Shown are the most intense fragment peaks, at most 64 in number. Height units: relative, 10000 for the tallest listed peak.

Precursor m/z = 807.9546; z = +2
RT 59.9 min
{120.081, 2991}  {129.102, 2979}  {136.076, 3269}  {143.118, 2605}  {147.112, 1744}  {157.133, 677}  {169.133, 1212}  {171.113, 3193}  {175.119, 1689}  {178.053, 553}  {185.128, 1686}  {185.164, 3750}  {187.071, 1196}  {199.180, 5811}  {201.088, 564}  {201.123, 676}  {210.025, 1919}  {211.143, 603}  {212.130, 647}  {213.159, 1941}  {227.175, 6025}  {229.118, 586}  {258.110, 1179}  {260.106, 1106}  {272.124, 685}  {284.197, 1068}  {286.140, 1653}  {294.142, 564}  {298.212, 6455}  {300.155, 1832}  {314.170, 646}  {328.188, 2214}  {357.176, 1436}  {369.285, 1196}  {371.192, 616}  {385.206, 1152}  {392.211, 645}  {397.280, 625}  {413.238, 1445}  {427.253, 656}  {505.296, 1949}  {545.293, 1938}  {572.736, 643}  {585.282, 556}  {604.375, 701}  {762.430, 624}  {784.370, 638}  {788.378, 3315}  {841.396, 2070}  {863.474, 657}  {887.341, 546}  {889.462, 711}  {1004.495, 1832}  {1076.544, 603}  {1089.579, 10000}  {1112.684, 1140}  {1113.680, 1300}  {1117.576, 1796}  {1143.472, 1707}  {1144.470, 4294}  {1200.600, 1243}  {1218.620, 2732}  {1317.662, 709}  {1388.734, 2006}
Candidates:
1) IIAVEPETSAVLSTGK | secure
Molecular formula: C71H123N17O25
Calculated monoisotopic mass: 1613.8876 Da
Precursor error: +4.4 ppm
Annotated peaks: 1089.579 is y11, 298.212 is b3, 227.175 is b2, 199.180 is a2, 129.102 is y1-H2O, 1218.620 is y12, 1388.734 is y14, 505.296 is y5, 545.293 is y11++, 300.155 is int AVE, 147.112 is y1, 413.238 is int IAVE, 1200.600 is y12-H2O, 369.285 is a4, 284.197 is int IAV, 604.375 is y6, 863.474 is y9, 392.211 is y4, 397.280 is b4, 762.430 is y8

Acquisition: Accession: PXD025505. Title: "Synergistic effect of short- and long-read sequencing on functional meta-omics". The proteins underwent trypsin digestion. Mass spectrometer used: Q Exactive HF.